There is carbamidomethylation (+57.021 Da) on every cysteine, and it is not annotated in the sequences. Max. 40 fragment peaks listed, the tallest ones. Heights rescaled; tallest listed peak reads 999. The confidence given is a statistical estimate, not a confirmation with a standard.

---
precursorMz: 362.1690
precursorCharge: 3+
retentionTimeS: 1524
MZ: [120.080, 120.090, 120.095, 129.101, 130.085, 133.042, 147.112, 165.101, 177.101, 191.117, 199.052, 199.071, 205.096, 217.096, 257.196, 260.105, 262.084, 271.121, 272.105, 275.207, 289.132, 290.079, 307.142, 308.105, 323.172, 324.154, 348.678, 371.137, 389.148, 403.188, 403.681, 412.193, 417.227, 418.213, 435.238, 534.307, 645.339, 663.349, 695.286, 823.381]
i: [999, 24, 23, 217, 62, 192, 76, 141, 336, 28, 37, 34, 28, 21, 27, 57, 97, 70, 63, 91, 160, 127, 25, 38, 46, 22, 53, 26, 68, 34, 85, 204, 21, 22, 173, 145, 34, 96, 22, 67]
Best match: GGFCEVCKK
Conf.: 99%
Precursor error: +1.0 ppm
Share of listed intensity explained: 87%
Species: Mus musculus
Specificity: one end was not made by the enzyme
Interpreted peaks:
120.080	imm(F)
177.101	internal GF-CO
129.101	y(1)-H2O
412.193	y(6)^2+
133.042	imm(C(cam))
435.238	y(3)
289.132	internal CK
534.307	y(4)
290.079	internal CE
262.084	internal CE-CO
663.349	y(5)
275.207	y(2)
403.681	y(6)-NH3^2+
147.112	y(1)
389.148	internal CEV
823.381	y(6)
130.085	y(1)-NH3
260.105	internal VC
323.172	y(5)-H2O^2+
308.105	internal FC
403.188	y(6)-H2O^2+
645.339	y(5)-H2O
205.096	internal GF
257.196	y(2)-H2O
371.137	internal CEV-H2O
418.213	y(3)-NH3
324.154	y(7)^3+
417.227	y(3)-H2O

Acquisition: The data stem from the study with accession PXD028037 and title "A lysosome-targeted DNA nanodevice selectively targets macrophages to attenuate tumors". The sample derives from Mus musculus. Digestion was done with trypsin. Mass spectrometer Orbitrap Fusion Lumos, fragmentation HCD.